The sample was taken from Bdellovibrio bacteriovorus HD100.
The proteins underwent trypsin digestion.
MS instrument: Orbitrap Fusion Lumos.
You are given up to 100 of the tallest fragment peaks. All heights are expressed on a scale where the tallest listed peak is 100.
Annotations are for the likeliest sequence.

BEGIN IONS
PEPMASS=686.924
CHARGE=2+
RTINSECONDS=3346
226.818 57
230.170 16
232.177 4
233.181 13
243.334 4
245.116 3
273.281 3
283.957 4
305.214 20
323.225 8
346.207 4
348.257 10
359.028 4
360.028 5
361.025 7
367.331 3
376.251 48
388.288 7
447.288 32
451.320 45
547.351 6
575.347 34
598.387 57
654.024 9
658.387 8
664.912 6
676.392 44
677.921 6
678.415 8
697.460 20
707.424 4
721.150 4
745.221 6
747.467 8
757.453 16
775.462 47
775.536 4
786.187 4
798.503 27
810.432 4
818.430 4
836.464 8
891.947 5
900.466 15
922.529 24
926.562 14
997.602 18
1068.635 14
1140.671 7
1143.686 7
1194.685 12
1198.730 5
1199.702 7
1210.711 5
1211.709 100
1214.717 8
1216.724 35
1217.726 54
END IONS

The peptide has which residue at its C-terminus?
Residue: lysine (K).

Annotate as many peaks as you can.
y_1+ +K(+304.21) (451.320), y_2+ +F (598.387), y_3+ +V (697.460), y_4+ +T (798.503), y_5+ +Q (926.562), y_6+ +A (997.602), b_1+ +(+304.21)-A (376.251), b_2+ +A (447.288), b_3+ +Q (575.347), b_4+ +T (676.392), b_5+ +V (775.462), b_6+ +F (922.529), b_4-H2O+ (658.387), b_5-H2O+ (757.453), a_1+ (348.257), a_3+ (547.351), a_5+ (747.467), precursor-H2O++ (677.921), precursor-NH3++ (678.415), cleaved tag (305.214)

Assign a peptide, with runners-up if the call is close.
1. (+304.21)-AAQTVFK(+304.21) [confident, 99%]

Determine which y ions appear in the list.
y1, y2, y3, y4, y5 and y6.

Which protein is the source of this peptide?
DNA polymerase III subunit gamma/tau (dnaX, Q6MH32), residues 601 to 607.

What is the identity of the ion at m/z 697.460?
Identity of m/z 697.460: y_3+ - the last 3 residues (VFK), charge 1+.